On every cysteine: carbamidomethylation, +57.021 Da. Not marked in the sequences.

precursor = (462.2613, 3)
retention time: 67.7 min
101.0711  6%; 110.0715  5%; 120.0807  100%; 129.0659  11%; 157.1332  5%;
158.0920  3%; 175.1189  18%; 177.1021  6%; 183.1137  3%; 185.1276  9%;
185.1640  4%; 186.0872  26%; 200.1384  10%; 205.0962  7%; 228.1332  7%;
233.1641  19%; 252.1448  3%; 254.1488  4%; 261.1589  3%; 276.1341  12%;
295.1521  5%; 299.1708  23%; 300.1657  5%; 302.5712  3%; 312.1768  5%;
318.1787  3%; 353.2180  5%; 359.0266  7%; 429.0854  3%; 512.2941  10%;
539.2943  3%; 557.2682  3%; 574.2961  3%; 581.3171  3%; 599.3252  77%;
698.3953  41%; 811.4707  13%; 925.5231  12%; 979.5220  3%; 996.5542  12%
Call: AGFIANLVSSLHR
Estimated confidence: 99%
Modifications: none | Elemental formula: C62H101N19O17 | Precursor mass error: -0.2 ppm | Backbone bonds with an ion: 10 of 12 | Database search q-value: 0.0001 | Taxon: Aspergillus brasiliensis | Measured neutral mass: 1383.762 Da | Order not shown by the fragments: A1-G2, S10-L11
Marked peaks:
175.1189 y1
312.1768 y2
512.2941 y4
599.3252 y5
300.1657 y5++
698.3953 y6
811.4707 y7
925.5231 y8
996.5542 y9
129.0659 b2
276.1341 b3
574.2961 b6
158.0920 y1-NH3
295.1521 y2-NH3
581.3171 y5-H2O
979.5220 y9-NH3
557.2682 b6-NH3
101.0711 a2
157.1332 int(IA-CO)
177.1021 int(GF-CO)
185.1276 int(IA)
186.0872 int(AN)
200.1384 int(NL-CO)
205.0962 int(GF)
228.1332 int(NL)
233.1641 int(FI-CO)
261.1589 int(FI)
299.1708 int(IAN)
318.1787 int(GFI)
110.0715 imm(H)
120.0807 imm(F)

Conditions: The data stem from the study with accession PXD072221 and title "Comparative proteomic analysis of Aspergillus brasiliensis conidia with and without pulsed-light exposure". This one is from Aspergillus brasiliensis CBS 101740. Recorded for this sample: strain: CBS 101740; material: conidia; treatment: untreated control; dose: 0 J/cm2. The peptides come from proteins digested with trypsin. These spectra were measured on Q Exactive HF.